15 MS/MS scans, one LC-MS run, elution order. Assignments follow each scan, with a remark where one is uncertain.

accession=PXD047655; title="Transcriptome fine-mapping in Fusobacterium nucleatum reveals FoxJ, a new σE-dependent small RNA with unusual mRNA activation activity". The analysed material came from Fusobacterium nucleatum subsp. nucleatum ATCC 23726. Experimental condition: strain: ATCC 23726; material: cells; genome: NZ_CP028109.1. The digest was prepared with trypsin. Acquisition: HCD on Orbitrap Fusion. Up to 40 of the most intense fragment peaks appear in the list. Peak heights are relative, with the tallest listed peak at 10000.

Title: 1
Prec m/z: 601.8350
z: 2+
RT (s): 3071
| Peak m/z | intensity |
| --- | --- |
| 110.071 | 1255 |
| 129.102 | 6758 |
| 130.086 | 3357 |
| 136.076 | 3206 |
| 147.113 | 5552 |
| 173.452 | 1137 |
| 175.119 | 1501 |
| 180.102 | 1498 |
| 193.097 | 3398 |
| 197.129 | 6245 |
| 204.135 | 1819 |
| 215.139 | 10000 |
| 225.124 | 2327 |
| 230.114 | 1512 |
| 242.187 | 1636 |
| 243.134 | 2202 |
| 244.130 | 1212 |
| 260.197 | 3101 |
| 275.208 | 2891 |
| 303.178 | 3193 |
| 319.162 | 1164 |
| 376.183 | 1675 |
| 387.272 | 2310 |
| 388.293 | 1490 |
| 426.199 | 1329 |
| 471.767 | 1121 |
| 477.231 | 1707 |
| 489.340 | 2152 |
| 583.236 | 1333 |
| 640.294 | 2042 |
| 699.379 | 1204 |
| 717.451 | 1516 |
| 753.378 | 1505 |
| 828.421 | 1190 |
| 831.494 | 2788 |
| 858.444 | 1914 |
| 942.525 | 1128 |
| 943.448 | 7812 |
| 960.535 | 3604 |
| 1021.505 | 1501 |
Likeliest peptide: ELENDLTLKK, secure
PTMs: none
Explained intensity: 46%
Organism: Fusobacterium nucleatum
Assignments: 129.102 = y1-H2O | 130.086 = y1-NH3 | 147.113 = y1 | 215.139 = a2 | 225.124 = b2-H2O | 243.134 = b2 | 275.208 = y2 | 388.293 = y3 | 471.767 = y8-H2O 2+ | 489.340 = y4 | 583.236 = b5-H2O | 717.451 = y6 | 831.494 = y7 | 942.525 = y8-H2O | 960.535 = y8

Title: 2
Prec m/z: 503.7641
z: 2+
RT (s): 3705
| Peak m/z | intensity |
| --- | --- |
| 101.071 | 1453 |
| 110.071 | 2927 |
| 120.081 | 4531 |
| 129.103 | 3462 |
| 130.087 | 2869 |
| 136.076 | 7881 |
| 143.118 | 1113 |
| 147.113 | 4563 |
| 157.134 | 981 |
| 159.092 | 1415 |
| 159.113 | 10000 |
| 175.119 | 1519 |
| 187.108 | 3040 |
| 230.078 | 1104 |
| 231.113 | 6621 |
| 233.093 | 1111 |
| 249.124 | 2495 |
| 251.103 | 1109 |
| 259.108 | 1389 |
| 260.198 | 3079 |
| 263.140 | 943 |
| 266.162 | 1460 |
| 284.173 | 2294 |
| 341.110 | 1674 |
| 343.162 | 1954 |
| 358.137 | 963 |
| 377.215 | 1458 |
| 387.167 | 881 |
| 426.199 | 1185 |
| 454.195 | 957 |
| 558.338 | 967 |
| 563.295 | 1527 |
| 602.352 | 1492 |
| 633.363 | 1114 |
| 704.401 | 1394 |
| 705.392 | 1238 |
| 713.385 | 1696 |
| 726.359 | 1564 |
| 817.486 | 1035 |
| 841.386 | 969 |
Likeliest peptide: EFQNDLIK, favoured
Assignments: 101.071 = imm(Q) | 120.081 = imm(F) | 129.103 = y1-H2O | 130.087 = y1-NH3 | 147.113 = y1 | 249.124 = a2 | 259.108 = b2-H2O | 260.198 = y2 | 343.162 = internal NDL | 358.137 = internal QND | 387.167 = b3-H2O | 602.352 = y5 | 713.385 = y6-NH3

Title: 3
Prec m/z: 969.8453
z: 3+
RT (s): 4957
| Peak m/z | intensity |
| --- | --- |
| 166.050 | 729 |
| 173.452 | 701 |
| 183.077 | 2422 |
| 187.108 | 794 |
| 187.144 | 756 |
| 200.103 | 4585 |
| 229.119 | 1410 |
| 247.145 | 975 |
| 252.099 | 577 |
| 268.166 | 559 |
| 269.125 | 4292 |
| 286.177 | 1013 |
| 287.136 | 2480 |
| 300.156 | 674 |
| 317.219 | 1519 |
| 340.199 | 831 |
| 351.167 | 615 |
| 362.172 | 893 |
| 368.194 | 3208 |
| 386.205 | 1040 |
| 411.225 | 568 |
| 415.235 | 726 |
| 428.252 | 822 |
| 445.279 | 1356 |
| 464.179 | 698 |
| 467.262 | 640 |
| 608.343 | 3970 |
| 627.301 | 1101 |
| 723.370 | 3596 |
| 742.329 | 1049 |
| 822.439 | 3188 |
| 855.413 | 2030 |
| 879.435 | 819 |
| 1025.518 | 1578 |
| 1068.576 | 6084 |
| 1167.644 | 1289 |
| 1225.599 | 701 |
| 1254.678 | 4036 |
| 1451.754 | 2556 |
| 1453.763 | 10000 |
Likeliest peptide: unidentified

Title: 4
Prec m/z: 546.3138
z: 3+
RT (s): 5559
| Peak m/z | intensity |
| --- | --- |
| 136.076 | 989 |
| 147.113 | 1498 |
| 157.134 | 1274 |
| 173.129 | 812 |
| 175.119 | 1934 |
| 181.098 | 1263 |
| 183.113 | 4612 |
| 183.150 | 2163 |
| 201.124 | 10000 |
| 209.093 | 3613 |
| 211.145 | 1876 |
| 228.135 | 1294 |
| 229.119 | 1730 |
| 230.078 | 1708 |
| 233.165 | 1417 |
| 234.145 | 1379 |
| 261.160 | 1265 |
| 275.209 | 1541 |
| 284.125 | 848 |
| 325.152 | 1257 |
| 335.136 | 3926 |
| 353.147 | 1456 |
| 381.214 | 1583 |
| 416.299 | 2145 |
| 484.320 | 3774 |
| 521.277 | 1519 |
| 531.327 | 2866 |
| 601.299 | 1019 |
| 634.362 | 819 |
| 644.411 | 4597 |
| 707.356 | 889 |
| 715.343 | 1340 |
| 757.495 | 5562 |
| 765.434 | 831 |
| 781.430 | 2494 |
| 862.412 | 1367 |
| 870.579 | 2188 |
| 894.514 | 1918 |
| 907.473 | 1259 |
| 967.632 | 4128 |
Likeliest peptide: not identified

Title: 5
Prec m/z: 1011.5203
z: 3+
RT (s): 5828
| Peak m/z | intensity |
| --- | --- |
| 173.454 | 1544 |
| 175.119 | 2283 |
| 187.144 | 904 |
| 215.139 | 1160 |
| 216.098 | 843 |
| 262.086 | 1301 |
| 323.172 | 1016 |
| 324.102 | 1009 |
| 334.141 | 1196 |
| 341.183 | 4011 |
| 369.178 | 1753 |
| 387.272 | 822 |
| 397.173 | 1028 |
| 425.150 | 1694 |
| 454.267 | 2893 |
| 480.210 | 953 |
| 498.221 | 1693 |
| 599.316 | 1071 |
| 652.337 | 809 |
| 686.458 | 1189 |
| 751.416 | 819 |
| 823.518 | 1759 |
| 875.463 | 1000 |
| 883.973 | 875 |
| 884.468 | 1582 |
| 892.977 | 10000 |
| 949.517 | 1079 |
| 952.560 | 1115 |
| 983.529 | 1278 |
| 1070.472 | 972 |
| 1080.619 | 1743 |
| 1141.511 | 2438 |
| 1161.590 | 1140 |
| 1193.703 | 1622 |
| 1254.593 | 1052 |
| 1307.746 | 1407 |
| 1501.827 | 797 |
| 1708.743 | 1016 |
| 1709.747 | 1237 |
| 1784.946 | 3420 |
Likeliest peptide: unidentified

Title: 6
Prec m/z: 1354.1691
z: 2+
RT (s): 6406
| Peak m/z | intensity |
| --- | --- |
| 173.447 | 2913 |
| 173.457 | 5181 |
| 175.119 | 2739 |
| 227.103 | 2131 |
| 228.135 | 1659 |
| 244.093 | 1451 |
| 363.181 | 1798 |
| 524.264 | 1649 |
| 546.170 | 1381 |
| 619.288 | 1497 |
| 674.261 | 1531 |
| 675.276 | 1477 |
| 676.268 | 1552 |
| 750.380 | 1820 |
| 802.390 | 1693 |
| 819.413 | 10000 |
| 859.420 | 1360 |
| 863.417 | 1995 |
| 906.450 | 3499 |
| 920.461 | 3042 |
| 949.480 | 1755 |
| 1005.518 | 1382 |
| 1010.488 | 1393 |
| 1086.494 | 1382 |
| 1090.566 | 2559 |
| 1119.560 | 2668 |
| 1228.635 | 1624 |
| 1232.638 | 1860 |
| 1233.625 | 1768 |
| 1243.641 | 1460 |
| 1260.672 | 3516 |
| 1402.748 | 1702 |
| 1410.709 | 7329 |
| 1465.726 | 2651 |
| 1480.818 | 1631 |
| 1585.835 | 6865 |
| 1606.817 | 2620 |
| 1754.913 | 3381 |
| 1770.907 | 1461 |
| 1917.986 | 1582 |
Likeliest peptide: not identified

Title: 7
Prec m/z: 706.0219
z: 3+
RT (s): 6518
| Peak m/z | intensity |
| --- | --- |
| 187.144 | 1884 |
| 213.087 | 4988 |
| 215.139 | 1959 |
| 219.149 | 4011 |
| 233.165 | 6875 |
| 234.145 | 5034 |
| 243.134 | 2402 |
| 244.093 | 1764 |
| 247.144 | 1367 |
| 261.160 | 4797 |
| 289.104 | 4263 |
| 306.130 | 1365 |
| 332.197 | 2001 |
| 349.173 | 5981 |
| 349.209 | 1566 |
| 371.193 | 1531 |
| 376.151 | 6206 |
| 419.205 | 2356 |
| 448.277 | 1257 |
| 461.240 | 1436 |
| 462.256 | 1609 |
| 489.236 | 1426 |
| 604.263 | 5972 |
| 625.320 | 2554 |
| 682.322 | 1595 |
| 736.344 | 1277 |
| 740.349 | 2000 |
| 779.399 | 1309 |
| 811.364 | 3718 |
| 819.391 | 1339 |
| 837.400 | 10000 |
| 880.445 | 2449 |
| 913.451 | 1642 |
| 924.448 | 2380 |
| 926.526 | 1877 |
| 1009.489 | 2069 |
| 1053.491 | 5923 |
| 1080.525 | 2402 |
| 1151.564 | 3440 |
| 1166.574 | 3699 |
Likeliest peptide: no peptide assigned
Seems to contain ions of: LFAAETAMEVTTK (2+), giving 261.160 = b2 | 332.197 = b3 | 349.209 = y3 | 448.277 = y4 | 779.399 = y7 | 880.445 = y8 | 1009.489 = y9 | 1080.525 = y10 | 1151.564 = y11

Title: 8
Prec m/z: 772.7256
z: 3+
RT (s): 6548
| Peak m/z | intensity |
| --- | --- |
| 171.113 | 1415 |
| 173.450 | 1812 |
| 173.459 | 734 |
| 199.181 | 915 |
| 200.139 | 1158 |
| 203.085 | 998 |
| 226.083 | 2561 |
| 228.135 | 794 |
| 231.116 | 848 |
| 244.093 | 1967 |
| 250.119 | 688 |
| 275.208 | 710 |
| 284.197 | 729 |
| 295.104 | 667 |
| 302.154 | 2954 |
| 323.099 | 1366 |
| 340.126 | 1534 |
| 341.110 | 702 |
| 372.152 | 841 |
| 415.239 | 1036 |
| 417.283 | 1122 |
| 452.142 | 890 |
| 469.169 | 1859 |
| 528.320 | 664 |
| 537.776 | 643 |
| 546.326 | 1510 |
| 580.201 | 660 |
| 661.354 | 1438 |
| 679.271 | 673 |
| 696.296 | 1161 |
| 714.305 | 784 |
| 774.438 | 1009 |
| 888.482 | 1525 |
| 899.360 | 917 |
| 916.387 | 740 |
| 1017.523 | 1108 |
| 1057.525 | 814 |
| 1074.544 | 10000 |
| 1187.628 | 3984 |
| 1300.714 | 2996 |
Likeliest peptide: no reliable match
Seems to contain ions of: ENNEQVMAVLIGENLDEAAKK (3+), giving 244.093 = b2 | 275.208 = y2 | 417.283 = y4 | 546.326 = y5 | 661.354 = y6 | 714.305 = b6 | 774.438 = y7 | 888.482 = y8 | 916.387 = b8 | 1017.523 = y9 | 1074.544 = y10 | 1187.628 = y11 | 1300.714 = y12

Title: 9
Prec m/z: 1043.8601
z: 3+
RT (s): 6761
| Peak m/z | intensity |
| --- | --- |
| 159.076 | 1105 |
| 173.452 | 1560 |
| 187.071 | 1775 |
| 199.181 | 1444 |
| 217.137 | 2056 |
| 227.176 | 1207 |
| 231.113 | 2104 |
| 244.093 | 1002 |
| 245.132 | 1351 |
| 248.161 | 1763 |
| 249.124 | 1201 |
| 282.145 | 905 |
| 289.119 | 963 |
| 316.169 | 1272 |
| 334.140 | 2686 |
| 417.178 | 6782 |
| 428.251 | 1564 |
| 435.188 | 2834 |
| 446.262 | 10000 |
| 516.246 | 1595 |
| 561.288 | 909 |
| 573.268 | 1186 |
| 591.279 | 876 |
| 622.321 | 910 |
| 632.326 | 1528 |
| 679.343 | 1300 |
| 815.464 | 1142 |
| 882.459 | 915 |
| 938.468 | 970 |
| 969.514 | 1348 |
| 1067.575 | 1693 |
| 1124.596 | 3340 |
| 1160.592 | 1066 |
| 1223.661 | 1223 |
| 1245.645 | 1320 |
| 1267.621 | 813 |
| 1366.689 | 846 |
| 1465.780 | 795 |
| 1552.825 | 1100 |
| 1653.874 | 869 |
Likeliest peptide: not identified

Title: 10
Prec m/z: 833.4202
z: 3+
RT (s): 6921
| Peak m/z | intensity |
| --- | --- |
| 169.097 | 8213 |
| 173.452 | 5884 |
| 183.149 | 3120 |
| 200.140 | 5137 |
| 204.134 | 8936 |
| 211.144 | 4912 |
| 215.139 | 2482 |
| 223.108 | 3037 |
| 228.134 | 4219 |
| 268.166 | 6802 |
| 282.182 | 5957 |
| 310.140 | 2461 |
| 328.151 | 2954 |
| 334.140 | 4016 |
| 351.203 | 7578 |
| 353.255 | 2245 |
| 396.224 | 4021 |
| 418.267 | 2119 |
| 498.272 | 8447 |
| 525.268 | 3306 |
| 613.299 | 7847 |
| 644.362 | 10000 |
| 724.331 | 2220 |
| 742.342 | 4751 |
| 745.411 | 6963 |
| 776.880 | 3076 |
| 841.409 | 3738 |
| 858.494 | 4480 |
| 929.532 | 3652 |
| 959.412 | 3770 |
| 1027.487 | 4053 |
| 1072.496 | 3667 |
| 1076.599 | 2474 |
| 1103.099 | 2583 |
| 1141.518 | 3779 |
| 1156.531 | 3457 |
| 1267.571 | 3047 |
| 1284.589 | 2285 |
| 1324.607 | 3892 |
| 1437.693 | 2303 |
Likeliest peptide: no peptide assigned

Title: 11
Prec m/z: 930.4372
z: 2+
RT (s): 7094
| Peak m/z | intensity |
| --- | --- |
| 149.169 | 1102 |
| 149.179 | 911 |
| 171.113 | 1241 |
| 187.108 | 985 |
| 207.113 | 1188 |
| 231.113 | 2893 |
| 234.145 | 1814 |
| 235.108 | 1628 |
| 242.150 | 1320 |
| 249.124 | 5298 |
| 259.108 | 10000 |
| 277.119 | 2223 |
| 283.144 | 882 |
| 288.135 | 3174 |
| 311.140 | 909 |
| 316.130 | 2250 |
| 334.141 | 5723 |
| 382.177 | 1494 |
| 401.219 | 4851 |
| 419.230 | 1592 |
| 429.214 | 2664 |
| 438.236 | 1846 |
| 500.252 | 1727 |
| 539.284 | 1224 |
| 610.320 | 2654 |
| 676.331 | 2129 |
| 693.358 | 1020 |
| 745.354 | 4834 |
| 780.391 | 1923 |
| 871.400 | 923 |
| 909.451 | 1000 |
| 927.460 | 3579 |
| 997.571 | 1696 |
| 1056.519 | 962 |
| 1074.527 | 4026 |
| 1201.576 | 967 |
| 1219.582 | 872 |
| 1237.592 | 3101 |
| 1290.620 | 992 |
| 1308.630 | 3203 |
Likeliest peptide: AGGSSSARVSAGGSSFSSGSR isolated at M+1, outside chance or MVDEAIYELETYLDR, outside chance
Assignments (best match): 871.400 = y9 | 1201.576 = b15-H2O | 1219.582 = b15

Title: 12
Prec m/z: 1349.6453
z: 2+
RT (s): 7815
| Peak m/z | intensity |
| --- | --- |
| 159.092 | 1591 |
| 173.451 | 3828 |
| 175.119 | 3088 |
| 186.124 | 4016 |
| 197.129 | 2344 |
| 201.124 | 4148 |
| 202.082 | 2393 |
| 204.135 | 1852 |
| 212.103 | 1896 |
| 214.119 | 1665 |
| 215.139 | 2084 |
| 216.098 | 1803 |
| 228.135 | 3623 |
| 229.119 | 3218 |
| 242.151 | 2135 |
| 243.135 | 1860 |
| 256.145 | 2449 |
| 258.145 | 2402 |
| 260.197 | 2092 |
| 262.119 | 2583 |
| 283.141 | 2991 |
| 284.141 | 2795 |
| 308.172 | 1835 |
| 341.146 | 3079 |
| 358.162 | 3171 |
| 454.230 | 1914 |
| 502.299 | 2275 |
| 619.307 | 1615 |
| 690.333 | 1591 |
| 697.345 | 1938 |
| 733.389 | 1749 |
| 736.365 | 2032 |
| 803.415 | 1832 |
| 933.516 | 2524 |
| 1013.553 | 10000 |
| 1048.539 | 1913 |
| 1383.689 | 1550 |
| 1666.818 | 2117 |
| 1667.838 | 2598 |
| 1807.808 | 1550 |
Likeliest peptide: NSDVFNEDLLSFAYNVHGLGMDLK, uncertain
Assignments: 202.082 = b2 | 260.197 = y2 | 733.389 = y7

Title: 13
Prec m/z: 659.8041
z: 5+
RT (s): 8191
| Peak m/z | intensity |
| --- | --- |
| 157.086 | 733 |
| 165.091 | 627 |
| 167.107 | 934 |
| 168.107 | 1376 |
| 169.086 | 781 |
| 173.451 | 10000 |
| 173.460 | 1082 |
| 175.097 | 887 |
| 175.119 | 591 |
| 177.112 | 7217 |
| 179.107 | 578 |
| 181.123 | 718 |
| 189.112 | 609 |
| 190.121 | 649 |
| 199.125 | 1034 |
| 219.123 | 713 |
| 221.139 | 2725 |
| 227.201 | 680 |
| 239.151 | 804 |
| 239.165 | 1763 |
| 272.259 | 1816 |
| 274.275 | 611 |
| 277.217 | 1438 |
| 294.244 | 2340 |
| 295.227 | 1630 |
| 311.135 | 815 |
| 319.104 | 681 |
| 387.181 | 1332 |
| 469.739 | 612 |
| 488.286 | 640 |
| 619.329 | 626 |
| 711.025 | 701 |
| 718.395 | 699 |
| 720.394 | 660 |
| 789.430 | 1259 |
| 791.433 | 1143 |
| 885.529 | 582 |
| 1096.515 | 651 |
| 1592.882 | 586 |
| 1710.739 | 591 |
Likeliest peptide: no peptide assigned

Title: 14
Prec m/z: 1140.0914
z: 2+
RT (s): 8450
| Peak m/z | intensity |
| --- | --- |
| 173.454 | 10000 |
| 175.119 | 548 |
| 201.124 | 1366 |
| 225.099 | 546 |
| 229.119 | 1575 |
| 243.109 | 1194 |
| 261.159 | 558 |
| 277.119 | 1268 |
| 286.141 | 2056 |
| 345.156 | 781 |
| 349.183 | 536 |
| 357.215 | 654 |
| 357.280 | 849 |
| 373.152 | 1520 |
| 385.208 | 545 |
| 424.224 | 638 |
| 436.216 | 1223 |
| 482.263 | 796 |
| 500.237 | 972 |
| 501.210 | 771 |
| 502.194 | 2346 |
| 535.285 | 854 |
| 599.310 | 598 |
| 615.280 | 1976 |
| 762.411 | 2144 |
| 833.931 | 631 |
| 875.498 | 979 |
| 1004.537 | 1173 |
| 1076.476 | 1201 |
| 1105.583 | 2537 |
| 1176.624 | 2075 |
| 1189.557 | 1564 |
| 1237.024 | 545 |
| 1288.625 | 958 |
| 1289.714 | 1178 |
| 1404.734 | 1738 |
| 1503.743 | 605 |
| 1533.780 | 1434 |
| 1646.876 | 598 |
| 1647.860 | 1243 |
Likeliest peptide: no reliable match
Seems to contain ions of: QNFELLEDLATEIGGIVSSSR (2+), giving 175.119 = y1 | 243.109 = b2 | 349.183 = y3 | 436.216 = y4 | 535.285 = y5 | 762.411 = y8 | 875.498 = y9 | 1004.537 = y10 | 1105.583 = y11 | 1176.624 = y12 | 1289.714 = y13 | 1404.734 = y14 | 1533.780 = y15

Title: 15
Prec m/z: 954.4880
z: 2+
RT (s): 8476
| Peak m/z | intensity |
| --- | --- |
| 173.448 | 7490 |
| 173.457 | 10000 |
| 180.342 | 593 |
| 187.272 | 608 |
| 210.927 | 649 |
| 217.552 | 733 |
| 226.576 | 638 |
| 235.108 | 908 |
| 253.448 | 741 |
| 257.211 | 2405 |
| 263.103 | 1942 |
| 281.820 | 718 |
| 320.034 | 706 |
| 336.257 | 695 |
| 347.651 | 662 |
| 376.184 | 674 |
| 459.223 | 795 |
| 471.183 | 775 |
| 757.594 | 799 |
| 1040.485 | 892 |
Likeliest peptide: unknown